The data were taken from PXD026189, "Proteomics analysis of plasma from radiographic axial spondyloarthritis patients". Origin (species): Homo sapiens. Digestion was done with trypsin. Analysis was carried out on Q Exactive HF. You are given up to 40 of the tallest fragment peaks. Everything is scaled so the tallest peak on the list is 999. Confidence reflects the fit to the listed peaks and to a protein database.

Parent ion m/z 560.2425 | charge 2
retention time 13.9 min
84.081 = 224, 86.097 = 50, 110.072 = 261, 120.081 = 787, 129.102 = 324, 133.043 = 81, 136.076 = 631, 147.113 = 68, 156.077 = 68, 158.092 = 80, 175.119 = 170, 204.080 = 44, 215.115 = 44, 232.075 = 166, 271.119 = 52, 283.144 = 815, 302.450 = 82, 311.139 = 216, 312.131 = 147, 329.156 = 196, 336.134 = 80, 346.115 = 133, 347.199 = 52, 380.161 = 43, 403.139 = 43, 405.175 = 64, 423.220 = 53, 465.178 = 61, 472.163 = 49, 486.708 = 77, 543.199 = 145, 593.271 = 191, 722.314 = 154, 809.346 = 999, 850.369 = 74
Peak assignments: none
Interpretation: unidentified
Observed mass: 1118.470 Da